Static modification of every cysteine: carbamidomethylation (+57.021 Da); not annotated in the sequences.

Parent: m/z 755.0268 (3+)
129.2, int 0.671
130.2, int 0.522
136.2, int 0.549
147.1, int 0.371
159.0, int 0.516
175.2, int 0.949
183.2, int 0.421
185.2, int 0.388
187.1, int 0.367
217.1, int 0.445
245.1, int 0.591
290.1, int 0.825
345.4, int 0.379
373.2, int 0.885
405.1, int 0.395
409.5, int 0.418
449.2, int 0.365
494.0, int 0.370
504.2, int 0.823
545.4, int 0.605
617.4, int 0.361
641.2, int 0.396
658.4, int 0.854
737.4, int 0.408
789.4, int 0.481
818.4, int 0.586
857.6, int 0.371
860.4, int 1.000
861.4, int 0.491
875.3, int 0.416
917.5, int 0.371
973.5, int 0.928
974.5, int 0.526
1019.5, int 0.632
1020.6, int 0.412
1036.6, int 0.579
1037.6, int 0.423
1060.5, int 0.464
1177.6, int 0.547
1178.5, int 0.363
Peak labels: b7 860.4; y1 175.2; b8 973.5; y2 290.1; y4 504.2; y10 1019.5; y7 818.4; imm(Y) 136.2; y12 1177.6; b8 isotope 974.5; b7 isotope 861.4; b6 789.4; y8 875.3; y10 isotope 1020.6; y3 405.1; y12 isotope 1178.5; y5 617.4
Leading candidate: MEHYDLAIIGTGSGNSIVDDR, firm
PTMs: none
Formula: C95H151N27O35S
Calculated monoisotopic mass: 2262.0587 Da
Precursor error: -0.0 ppm
Bonds covered: 12 of 20
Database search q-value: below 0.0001
Protein match: Pyridine nucleotide-disulfide oxidoreductase dimerization region (gorA, I7G0D4)
Location: 1-21
Taxon: Mycolicibacterium smegmatis
Precursor neutral mass: 2262.059 Da
Residues the ladder does not order: M1-L6, G10-T11, G12-S13, N15-S16

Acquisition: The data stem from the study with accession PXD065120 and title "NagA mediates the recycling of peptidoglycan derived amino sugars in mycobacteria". In terms of species, the sample is from Mycolicibacterium smegmatis. The sample: material: whole cells; medium: Middlebrook 7H9; time: mid-exponential phase (OD600 0.8); genotype: nagA deletion mutant. Enzyme: trypsin. Instrument of acquisition: Orbitrap Fusion. Fragment tolerance: 0.5 m/z.